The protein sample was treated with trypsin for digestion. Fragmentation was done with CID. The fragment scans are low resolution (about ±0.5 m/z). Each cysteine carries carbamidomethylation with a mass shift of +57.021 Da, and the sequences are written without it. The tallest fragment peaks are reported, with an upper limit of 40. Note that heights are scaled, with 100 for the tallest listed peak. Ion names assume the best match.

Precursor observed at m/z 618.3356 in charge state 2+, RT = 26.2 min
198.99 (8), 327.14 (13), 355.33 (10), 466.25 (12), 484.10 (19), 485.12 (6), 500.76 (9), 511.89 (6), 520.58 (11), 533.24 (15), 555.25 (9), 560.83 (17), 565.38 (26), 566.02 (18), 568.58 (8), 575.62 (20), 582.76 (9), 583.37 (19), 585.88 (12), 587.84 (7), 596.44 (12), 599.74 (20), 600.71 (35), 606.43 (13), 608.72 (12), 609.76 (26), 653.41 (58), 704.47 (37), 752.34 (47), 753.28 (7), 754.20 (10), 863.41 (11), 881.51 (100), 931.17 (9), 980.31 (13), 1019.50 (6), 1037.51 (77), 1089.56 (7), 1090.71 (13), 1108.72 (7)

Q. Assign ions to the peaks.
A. 198.99 b(2)+; 327.14 y(6)++ or a(4)+; 355.33 b(4)+; 466.25 b(5)-H2O+; 484.10 b(5)+; 485.12 b(5)+ iso1; 565.38 b(6)-H2O+; 583.37 b(6)+; 596.44 y(5)+; 653.41 y(6)+; 752.34 y(7)+; 753.28 y(7)+ iso1; 754.20 b(8)+; 863.41 y(8)-H2O+; 881.51 y(8)+; 980.31 y(9)+; 1019.50 y(10)-H2O+; 1037.51 y(10)+; 1089.56 b(11)+

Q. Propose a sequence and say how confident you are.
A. VVGVEVGNFSTK
Posterior probability: 99%